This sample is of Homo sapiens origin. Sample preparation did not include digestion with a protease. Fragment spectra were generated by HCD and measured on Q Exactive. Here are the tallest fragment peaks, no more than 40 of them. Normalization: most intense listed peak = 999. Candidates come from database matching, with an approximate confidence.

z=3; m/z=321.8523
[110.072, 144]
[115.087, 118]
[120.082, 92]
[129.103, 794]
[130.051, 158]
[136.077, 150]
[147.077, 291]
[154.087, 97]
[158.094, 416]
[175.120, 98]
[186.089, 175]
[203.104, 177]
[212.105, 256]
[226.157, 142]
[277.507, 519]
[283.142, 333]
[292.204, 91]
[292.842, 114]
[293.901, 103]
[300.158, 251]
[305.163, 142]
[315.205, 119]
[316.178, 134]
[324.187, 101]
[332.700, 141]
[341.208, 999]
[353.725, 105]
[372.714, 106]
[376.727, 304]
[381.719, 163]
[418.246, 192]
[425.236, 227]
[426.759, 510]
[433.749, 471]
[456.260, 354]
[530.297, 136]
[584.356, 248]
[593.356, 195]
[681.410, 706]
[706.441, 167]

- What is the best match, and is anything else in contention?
  PNAPKRPPS
Assignment confidence: high

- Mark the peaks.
  158.094,internal NA-CO
186.089,internal NA
203.104,y(2)
212.105,b(2)
226.157,internal PK
283.142,b(3)
300.158,y(3)
316.178,parent-NH3 3+
324.187,b(6)-NH3 2+
332.700,b(6) 2+
341.208,y(6) 2+
372.714,b(7)-NH3 2+
376.727,y(7) 2+
425.236,y(8)-NH3 2+
433.749,y(8) 2+
456.260,y(4)
584.356,y(5)
681.410,y(6)

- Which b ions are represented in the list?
  b2, b3 and b6.